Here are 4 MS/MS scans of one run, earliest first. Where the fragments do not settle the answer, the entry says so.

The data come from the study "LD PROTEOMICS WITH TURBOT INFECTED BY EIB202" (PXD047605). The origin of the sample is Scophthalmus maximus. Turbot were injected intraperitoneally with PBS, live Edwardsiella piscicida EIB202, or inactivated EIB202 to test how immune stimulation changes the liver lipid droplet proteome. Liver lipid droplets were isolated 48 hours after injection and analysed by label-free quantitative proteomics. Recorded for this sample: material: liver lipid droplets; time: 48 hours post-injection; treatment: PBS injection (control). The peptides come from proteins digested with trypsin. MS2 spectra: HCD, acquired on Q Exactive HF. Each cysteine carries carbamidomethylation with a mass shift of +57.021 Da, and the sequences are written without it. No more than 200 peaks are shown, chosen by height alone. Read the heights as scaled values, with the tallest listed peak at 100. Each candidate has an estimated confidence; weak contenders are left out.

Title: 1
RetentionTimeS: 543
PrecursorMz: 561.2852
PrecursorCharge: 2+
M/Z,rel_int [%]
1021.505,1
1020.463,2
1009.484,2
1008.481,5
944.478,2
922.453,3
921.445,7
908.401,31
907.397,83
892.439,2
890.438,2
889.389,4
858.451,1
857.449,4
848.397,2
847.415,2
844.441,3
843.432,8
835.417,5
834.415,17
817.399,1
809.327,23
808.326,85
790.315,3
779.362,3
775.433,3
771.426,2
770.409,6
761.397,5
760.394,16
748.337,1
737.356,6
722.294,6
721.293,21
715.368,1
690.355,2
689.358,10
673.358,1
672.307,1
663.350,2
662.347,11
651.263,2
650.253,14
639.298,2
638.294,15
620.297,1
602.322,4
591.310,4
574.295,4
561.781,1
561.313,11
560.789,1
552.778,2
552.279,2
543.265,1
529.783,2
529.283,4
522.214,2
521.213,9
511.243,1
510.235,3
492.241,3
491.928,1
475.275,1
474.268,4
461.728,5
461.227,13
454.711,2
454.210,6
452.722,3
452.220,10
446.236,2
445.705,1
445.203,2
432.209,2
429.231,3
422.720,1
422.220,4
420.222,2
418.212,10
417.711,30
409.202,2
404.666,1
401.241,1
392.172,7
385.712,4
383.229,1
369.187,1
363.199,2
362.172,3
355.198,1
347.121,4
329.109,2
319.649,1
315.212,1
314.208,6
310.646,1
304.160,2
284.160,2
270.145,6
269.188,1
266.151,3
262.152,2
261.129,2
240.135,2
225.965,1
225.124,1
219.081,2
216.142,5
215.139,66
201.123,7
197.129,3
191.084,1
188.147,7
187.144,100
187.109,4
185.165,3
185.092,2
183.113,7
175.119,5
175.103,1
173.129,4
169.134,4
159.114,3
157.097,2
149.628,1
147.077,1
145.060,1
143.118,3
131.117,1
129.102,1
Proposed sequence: LSSPVQM[Oxidation]TSR, probability 99%
Bond coverage: 9 of 9
Residues the ladder does not order: none
Ions assigned: y1 = 175.119; y2 = 262.152; y3 = 363.199; y4 = 510.235; y5 = 638.294; y5++ = 319.649; y6 = 737.356; y6++ = 369.187; y7 = 834.415; y7++ = 417.711; y8 = 921.445; y8++ = 461.227; y9 = 1008.481; b2 = 201.123; y4-CH4SO = 446.236; y5-CH4SO = 574.295; y5-H2O++ = 310.646; y7-CH4SO++ = 385.712; y7-NH3++ = 409.202; y8-CH4SO = 857.449; y8-CH4SO++ = 429.231; y8-H2O++ = 452.220; y9-CH4SO = 944.478; b2-H2O = 183.113; b3-H2O = 270.145; a2 = 173.129; precursor-CH4SO++ = 529.283; precursor-H2O++ = 552.279; int(SPV-H2O) = 266.151; int(SPV) = 284.160; y7++ isotope = 418.212; y8-H2O++ isotope = 452.722; y8++ isotope = 461.728; y4 isotope = 511.243; precursor-CH4SO++ isotope = 529.783; precursor-H2O++ isotope = 552.778; y5 isotope = 639.298; y7 isotope = 835.417; y8-CH4SO isotope = 858.451; y8 isotope = 922.453; y9 isotope = 1009.484
Likely also present: TLVSAEEGCR, 2+, precursor 561.27. Ions: b2 = 215.139; b3 = 314.208; y3 = 392.172; b4 = 401.241; y4 = 521.213; y5 = 650.253; y6 = 721.293; y7 = 808.326; y8 = 907.397

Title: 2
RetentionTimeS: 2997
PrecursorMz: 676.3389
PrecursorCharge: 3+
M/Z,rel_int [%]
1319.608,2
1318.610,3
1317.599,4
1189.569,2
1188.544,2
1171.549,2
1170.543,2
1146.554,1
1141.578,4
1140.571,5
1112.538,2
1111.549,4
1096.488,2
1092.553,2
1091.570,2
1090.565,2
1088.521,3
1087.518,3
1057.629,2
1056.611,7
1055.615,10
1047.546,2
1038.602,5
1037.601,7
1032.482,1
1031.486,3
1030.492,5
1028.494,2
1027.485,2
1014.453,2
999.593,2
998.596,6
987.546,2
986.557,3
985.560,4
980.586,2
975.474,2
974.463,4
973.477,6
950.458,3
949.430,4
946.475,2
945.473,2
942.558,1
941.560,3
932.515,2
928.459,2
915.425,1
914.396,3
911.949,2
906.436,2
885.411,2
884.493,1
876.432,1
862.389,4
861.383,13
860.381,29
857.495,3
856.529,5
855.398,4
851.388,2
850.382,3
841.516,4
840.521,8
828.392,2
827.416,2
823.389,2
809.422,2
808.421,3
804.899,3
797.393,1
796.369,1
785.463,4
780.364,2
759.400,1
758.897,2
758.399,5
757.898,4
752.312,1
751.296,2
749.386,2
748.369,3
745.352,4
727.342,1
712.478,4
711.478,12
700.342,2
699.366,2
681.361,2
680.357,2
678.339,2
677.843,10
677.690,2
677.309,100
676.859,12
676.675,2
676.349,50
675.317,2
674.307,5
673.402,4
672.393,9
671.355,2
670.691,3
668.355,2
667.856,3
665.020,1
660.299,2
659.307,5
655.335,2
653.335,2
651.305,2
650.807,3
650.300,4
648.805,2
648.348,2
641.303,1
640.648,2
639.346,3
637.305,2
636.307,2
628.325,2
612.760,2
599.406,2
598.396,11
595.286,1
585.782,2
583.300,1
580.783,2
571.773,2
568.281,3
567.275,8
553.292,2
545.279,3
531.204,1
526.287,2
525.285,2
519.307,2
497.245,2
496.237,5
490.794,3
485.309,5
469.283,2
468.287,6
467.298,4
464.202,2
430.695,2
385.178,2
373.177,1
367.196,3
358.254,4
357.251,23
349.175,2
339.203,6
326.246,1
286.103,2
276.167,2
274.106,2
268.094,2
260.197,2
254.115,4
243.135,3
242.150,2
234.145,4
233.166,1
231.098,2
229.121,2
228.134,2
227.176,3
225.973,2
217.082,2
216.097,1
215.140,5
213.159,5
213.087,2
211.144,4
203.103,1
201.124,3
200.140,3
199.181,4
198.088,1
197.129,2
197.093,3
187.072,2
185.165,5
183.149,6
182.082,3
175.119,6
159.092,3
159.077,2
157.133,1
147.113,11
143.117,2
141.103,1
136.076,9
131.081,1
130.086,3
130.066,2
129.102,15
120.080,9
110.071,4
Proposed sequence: none found

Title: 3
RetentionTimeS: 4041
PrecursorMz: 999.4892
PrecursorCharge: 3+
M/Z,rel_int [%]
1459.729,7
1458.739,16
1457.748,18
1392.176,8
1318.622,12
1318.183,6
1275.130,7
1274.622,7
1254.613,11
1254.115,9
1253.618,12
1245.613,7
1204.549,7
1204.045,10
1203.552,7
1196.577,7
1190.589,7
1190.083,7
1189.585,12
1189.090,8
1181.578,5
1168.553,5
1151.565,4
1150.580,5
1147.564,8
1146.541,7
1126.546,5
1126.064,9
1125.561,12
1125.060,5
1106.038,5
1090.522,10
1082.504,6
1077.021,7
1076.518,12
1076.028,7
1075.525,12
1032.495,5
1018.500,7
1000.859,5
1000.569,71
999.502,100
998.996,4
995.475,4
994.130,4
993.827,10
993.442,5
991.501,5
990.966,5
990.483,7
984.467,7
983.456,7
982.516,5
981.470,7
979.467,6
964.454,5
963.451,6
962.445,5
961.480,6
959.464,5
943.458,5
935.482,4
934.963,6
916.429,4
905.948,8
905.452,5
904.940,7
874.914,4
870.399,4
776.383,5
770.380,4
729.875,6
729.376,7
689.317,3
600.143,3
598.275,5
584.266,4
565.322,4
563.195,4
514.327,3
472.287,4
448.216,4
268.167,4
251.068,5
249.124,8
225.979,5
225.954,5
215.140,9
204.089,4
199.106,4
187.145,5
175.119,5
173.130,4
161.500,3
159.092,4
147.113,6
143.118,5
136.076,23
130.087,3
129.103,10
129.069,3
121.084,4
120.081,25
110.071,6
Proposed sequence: LTFEEQVNNIRPDIMNVTFACEEVK, probability 90%
Bond coverage: 11 of 24
Residues the ladder does not order: L1-T2, F3-E4, V7-N8, R11-M15, T18-V24
Ions assigned: y1 = 147.113; y8 = 983.456; y9 = 1082.504; y10 = 1196.577; y15++ = 904.940; y17++ = 1018.500; y19++ = 1125.060; y20++ = 1189.090; y21++ = 1253.618; b2 = 215.140; b8 = 961.480; b9 = 1075.525; y1-H2O = 129.103; y1-NH3 = 130.087; b8-H2O = 943.458; b13-NH3++ = 770.380; a2 = 187.145; precursor-NH3+++ = 993.827; immonium F = 120.081; immonium F isotope = 121.084; y8 isotope = 984.467; y19++ isotope = 1125.561; y19++ 2nd isotope = 1126.064; y20++ isotope = 1189.585; y20++ 2nd isotope = 1190.083; y20++ 3rd isotope = 1190.589; y21++ isotope = 1254.115; y21++ 2nd isotope = 1254.613

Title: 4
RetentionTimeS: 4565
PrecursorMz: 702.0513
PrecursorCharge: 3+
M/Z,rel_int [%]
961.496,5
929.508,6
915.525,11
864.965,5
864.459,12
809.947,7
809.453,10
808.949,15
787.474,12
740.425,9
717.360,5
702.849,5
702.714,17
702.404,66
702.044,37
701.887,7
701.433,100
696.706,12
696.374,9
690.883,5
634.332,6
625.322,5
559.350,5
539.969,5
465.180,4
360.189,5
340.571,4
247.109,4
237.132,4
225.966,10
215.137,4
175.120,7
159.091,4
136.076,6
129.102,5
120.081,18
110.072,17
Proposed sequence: none found